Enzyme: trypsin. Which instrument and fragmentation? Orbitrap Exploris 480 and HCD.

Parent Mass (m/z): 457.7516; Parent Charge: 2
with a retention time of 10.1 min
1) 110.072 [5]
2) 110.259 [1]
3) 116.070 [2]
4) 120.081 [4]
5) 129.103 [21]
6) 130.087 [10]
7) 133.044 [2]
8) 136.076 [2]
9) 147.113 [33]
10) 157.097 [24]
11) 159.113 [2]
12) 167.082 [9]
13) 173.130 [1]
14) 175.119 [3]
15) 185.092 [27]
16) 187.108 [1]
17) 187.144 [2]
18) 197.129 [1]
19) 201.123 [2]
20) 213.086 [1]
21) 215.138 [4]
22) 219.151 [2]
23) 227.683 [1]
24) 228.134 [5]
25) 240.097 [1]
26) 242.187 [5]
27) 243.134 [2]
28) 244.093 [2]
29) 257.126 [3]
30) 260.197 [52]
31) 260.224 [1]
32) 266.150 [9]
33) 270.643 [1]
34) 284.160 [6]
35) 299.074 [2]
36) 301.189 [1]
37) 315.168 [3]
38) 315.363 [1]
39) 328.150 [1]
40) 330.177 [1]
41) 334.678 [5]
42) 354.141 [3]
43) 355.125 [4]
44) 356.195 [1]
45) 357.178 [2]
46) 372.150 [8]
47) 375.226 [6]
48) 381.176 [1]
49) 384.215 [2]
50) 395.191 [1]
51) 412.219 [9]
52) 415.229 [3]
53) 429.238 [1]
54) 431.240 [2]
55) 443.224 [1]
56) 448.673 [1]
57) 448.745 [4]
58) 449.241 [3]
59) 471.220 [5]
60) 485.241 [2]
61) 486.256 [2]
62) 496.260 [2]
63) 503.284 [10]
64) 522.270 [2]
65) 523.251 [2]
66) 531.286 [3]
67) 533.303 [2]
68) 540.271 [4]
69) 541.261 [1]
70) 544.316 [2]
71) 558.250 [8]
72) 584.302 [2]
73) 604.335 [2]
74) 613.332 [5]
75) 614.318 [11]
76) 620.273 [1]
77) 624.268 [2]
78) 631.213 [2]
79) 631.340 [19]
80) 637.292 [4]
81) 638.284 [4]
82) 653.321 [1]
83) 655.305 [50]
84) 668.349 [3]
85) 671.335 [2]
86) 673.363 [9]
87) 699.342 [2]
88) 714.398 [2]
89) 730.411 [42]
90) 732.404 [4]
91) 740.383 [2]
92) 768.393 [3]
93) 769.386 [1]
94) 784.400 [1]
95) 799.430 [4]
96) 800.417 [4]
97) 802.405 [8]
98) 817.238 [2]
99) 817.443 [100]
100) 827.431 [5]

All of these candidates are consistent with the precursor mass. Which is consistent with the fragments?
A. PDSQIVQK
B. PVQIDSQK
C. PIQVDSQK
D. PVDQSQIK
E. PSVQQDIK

Answer: E (PSVQQDIK). How many b and y ions match? 5 for A, 4 for B, 3 for C, 6 for D and 12 for E.

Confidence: 99%
Ion assignments: 129.103 is y1-18, 130.087 is y1-17, 147.113 is y1, 157.097 is a2, 159.113 is internal SV-28, 167.082 is b2-18, 185.092 is b2, 187.108 is internal SV, 228.134 is internal VQ, 242.187 is y2-18, 244.093 is internal QD, 257.126 is internal QQ, 260.197 is y2, 266.150 is b3-18, 284.160 is b3, 315.168 is internal SVQ, 356.195 is internal VQQ, 357.178 is internal QDI, 372.150 is internal QQD, 375.226 is y3, 395.191 is b4-17, 412.219 is b4, 443.224 is internal SVQQ, 448.745 is p-18^2, 449.241 is p-17^2, 471.220 is internal VQQD, 486.256 is y4-17, 503.284 is y4, 522.270 is b5-18, 523.251 is b5-17, 613.332 is y5-18, 614.318 is y5-17, 631.340 is y5, 637.292 is b6-18, 638.284 is b6-17, 655.305 is b6, 730.411 is y6, 768.393 is b7, 799.430 is y7-18, 800.417 is y7-17, 817.443 is y7